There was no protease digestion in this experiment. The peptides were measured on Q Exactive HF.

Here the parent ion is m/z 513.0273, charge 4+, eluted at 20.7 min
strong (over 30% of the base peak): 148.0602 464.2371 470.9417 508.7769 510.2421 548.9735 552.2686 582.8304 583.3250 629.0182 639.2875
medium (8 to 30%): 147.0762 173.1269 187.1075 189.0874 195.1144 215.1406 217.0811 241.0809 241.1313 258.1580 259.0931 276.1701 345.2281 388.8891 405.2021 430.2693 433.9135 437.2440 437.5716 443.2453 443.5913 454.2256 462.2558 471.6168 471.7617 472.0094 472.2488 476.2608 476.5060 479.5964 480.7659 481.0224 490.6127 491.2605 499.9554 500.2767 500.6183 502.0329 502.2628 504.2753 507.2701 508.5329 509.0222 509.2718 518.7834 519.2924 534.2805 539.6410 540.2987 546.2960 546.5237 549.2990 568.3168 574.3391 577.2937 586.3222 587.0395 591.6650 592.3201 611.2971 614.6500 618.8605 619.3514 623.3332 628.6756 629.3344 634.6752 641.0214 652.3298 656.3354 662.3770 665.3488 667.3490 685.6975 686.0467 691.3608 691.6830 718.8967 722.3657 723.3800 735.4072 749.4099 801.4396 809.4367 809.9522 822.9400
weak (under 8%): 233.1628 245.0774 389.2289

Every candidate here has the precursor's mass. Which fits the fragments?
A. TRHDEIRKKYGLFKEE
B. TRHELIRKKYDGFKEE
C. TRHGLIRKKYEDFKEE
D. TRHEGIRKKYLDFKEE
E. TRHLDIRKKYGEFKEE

A
Matched b and y ions by option: 21 for A, 10 for B, 10 for C, 10 for D and 12 for E.

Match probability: 99%
Interpreted peaks:
ion	m/z
y1	148.0602
b2-NH3	241.1313
b2	258.1580
y2-H2O	259.0931
b9 3+	388.8891
y3	405.2021
b10 3+	443.2453
b11 3+	462.2558
y11 3+	470.9417
b12 3+	499.9554
y8 2+	507.2701
prec-H2O 4+	508.5329
prec-NH3 4+	508.7769
b4	510.2421
b8 2+	518.7834
b13 3+	548.9735
y4	552.2686
b9 2+	582.8304
b14 3+	591.6650
b15 3+	634.6752
b5	639.2875
y5	665.3488
y6	722.3657
b12 2+	749.4099
b13 2+	822.9400